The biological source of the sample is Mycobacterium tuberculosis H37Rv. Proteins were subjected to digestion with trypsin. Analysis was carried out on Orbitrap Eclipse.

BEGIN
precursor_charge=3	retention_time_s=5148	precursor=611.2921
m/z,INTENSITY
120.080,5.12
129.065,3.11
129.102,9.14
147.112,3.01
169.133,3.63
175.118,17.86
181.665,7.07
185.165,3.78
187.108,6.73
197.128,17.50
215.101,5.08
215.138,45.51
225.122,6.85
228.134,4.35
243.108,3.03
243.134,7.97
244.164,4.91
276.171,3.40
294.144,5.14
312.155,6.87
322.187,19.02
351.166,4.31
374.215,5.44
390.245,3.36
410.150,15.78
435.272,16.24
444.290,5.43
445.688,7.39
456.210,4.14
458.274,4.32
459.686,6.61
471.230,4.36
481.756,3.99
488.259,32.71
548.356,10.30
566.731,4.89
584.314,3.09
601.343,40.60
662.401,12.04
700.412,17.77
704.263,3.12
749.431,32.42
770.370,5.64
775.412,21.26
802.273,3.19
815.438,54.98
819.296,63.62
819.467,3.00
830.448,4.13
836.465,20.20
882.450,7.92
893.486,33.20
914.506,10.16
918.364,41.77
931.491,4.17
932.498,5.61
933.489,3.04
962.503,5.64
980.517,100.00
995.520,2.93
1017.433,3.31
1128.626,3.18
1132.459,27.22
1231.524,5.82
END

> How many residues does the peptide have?
Residue count: 15.

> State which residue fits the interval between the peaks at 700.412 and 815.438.
The spacing comes out at 115.026. That corresponds to aspartate (D), residue mass 115.027.

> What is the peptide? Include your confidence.
1. C[Carbamidomethyl]EREEDVVDVINQAR 0.99

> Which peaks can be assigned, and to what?
y1 = 175.118, y3 = 374.215, y4 = 488.259, y5 = 601.343, y6 = 700.412, y7 = 815.438, y8 = 914.506, b5 = 704.263, b6 = 819.296, b6++ = 410.150, b7 = 918.364, b7++ = 459.686, b8 = 1017.433, b9 = 1132.459, b9++ = 566.731, b10 = 1231.524, y4-NH3 = 471.230, y5-NH3 = 584.314, b6-NH3 = 802.273, int DV-CO = 187.108, int DV = 215.101, int IN = 228.134, int NQ = 243.108
Looks chimeric with: ELSGSSNLLFR (2+, m/z 611.83): b2 = 243.134, y2 = 322.187, y3 = 435.272, y4 = 548.356, y5 = 662.401, y6 = 749.431, y7 = 836.465, y8 = 893.486, y9 = 980.517